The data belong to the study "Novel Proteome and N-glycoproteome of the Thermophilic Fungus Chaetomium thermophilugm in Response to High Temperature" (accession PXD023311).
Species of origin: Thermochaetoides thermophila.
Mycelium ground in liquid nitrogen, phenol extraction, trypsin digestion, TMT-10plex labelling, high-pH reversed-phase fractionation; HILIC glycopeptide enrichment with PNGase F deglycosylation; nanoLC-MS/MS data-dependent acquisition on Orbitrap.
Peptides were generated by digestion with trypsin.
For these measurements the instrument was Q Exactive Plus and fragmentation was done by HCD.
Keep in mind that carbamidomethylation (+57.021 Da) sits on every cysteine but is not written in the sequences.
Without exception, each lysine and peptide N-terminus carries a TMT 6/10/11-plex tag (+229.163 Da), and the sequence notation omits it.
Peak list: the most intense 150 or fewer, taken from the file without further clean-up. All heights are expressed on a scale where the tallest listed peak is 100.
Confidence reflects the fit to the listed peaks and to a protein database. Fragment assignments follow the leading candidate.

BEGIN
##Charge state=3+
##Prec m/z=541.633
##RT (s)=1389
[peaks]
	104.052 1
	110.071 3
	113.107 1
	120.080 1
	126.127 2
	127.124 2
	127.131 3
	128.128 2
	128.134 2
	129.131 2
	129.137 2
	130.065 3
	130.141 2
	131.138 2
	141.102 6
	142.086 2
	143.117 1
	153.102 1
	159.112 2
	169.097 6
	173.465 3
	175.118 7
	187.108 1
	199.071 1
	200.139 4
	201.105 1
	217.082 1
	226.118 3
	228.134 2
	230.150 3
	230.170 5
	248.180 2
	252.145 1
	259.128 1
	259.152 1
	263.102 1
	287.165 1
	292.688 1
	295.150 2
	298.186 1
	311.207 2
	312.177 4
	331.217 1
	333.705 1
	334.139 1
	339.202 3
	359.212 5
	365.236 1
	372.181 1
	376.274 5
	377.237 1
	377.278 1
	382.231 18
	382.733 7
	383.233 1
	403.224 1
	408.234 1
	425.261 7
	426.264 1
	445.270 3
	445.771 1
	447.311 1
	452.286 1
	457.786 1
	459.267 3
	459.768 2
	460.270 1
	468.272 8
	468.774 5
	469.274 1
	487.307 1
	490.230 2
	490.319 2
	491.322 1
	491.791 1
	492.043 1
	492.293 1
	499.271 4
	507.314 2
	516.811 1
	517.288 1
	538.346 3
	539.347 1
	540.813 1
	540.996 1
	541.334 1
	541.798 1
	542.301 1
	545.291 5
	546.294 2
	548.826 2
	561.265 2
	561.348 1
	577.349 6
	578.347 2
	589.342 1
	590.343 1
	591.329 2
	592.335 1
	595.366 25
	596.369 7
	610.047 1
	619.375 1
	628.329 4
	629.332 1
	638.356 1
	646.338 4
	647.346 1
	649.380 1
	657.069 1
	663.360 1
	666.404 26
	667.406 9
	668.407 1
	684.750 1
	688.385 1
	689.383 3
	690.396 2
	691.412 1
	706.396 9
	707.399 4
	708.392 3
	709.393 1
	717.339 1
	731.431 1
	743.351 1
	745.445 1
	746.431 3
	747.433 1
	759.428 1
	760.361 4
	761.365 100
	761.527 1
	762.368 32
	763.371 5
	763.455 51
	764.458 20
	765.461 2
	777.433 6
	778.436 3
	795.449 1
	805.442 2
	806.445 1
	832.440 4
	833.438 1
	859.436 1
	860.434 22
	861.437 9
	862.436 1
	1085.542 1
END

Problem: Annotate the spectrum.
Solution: 110.071 imm(H), 126.127 tag reporter, 127.124 tag reporter, 127.131 tag reporter, 128.128 tag reporter, 128.134 tag reporter, 129.131 tag reporter, 129.137 tag reporter, 130.141 tag reporter, 131.138 tag reporter, 141.102 internal PA-CO, 169.097 internal PA, 175.118 y1, 199.071 internal TD-H2O, 217.082 internal TD, 226.118 internal PAG, 230.170 tag ion, 295.150 y2-NH3, 298.186 y5++, 312.177 y2, 331.217 a1, 333.705 y6++, 339.202 internal PAGI, 359.212 b1, 382.231 y7++, 382.733 y7++ M+1, 383.233 y7++ M+2, 408.234 y3-NH3, 425.261 y3, 426.264 y3 M+1, 452.286 internal PAGII, 538.346 y4, 539.347 y4 M+1, 545.291 b2, 546.294 b2 M+1, 589.342 internal PAGIIH, 590.343 internal PAGIIH M+1, 595.366 y5, 596.369 y5 M+1, 628.329 b3-H2O, 629.332 b3-H2O M+1, 646.338 b3, 647.346 b3 M+1, 649.380 y6-NH3, 666.404 y6, 667.406 y6 M+1, 668.407 y6 M+2, 743.351 b4-H2O, 746.431 y7-NH3, 747.433 y7-NH3 M+1, 761.365 b4, 762.368 b4 M+1, 763.371 b4 M+2, 763.455 y7, 764.458 y7 M+1, 765.461 y7 M+2, 832.440 a5, 833.438 a5 M+1, 860.434 b5, 861.437 b5 M+1, 862.436 b5 M+2, 1085.542 b8

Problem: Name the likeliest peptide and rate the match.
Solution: EWTDVPAGIIHR
ID confidence: 0.99
Other possibilities: nothing close

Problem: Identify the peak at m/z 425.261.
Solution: Identity of m/z 425.261: y3 - the last 3 residues (IHR), charge 1+.

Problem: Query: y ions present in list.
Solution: y1, y2, y3, y4, y5, y6 and y7.

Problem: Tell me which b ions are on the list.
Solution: b1, b2, b3, b4, b5 and b8.